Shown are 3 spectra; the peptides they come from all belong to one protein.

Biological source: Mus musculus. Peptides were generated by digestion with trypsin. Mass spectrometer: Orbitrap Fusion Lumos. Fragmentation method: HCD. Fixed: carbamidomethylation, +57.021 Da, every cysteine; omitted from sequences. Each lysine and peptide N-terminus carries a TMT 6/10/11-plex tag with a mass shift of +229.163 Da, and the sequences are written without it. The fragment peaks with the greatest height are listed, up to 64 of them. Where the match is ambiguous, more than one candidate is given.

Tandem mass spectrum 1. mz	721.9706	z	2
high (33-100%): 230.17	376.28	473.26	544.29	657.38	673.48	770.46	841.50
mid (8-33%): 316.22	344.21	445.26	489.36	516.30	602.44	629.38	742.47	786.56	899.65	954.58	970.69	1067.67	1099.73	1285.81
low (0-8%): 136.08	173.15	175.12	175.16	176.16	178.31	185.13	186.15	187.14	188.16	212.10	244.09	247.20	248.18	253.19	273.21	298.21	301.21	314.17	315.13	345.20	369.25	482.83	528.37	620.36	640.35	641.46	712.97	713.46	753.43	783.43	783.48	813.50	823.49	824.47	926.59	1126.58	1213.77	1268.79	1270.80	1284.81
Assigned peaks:
| m/z | ion |
|---|---|
| 376.28 | y1 +K |
| 489.36 | y2 +L |
| 602.44 | y3 +L |
| 673.48 | y4 +A |
| 786.56 | y5 +I |
| 899.65 | y6 +L |
| 970.69 | y7 +A |
| 1099.73 | y8 +E |
| 344.21 | b1 +N |
| 473.26 | b2 +E |
| 544.29 | b3 +A |
| 657.38 | b4 +L |
| 770.46 | b5 +I |
| 841.50 | b6 +A |
| 954.58 | b7 +L |
| 1067.67 | b8 +L |
| 640.35 | b4-NH3 |
| 753.43 | b5-NH3 |
| 823.49 | b6-H2O |
| 824.47 | b6-NH3 |
| 316.22 | a1 |
| 445.26 | a2 |
| 516.30 | a3 |
| 629.38 | a4 |
| 742.47 | a5 |
| 813.50 | a6 |
| 926.59 | a7 |
| 712.97 | prec-H2O^2 |
| 713.46 | prec-NH3^2 |
| 185.13 | int(AL) |
| 298.21 | int(ALI) |
| 314.17 | int(EAL) |
| 369.25 | int(ALIA) |
| 230.17 | whole tag |
Plausible peptides:
* NEALIALLK	0.99

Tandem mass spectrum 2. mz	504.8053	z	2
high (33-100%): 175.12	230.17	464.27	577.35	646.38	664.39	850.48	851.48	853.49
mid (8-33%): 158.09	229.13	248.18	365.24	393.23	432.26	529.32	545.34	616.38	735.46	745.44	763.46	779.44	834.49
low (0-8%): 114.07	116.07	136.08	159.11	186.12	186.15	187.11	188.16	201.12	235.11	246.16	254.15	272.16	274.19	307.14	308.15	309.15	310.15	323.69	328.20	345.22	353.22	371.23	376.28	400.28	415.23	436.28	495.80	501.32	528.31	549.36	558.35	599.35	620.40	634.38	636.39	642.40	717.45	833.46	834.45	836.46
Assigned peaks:
| m/z | ion |
|---|---|
| 175.12 | y1 +R |
| 246.16 | y2 +A |
| 345.22 | y3 +V |
| 432.26 | y4 +S |
| 545.34 | y5 +I |
| 616.38 | y6 +A |
| 393.23 | b1 +Y |
| 464.27 | b2 +A |
| 577.35 | b3 +I |
| 664.39 | b4 +S |
| 763.46 | b5 +V |
| 834.49 | b6 +A |
| 158.09 | y1-NH3 |
| 229.13 | y2-NH3 |
| 328.20 | y3-NH3 |
| 415.23 | y4-NH3 |
| 528.31 | y5-NH3 |
| 599.35 | y6-NH3 |
| 646.38 | b4-H2O |
| 745.44 | b5-H2O |
| 365.24 | a1 |
| 436.28 | a2 |
| 549.36 | a3 |
| 636.39 | a4 |
| 735.46 | a5 |
| 495.80 | prec-H2O^2 |
| 159.11 | int(SV-CO) |
| 187.11 | int(SV) |
| 201.12 | int(IS) |
| 254.15 | int(AIS-H2O) |
| 272.16 | int(AIS) |
| 371.23 | int(AISV) |
| 136.08 | imm Y |
| 230.17 | whole tag |
Plausible peptides:
* YAISVAR	0.99

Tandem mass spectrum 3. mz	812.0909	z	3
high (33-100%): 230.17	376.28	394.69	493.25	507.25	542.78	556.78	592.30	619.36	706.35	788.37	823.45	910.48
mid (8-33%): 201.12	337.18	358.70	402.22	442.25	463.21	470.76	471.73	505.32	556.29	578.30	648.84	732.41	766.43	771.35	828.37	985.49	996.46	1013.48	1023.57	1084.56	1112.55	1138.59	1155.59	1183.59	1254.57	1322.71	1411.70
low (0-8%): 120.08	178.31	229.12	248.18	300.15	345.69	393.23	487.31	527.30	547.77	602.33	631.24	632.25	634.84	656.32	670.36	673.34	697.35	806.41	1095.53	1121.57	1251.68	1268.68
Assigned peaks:
| m/z | ion |
|---|---|
| 376.28 | y1 +K |
| 505.32 | y2 +E |
| 619.36 | y3 +N |
| 766.43 | y4 +F |
| 823.45 | y5 +G |
| 910.48 | y6 +S |
| 1023.57 | y7 +L |
| 1138.59 | y8 +D |
| 1251.68 | y9 +I |
| 1322.71 | y10 +A |
| 402.22 | b2 +GD |
| 673.34 | b4 +RD |
| 337.18 | b4^2 |
| 788.37 | b5 +D |
| 394.69 | b5^2 |
| 471.73 | b7^2 +GP |
| 1013.48 | b8 +A |
| 507.25 | b8^2 |
| 1112.55 | b9 +V |
| 556.78 | b9^2 |
| 1183.59 | b10 +A |
| 592.30 | b10^2 |
| 648.84 | b11^2 +I |
| 1411.70 | b12 +D |
| 706.35 | b12^2 |
| 806.41 | b14^2 +LS |
| 487.31 | y2-H2O |
| 602.33 | y3-NH3 |
| 1121.57 | y8-NH3 |
| 656.32 | b4-NH3 |
| 771.35 | b5-NH3 |
| 828.37 | b6-NH3 |
| 463.21 | b7-NH3^2 |
| 996.46 | b8-NH3 |
| 1095.53 | b9-NH3 |
| 547.77 | b9-H2O^2 |
| 697.35 | b12-H2O^2 |
| 985.49 | a8 |
| 1084.56 | a9 |
| 1155.59 | a10 |
| 201.12 | int(LS) |
| 229.12 | int(ID) |
| 300.15 | int(AID) |
| 120.08 | imm F |
| 230.17 | whole tag |
Plausible peptides:
* GDRDDGPAVAIDLSGFNEK	0.99

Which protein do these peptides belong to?
Plastin-1 (Pls1, Q3V0K9).

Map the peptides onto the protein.
NEALIALLK (247-255), GDRDDGPAVAIDLSGFNEK (312-330), YAISVAR (587-593).

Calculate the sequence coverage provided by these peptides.
Residues covered: 35; residues in the protein: 630; coverage: 6%.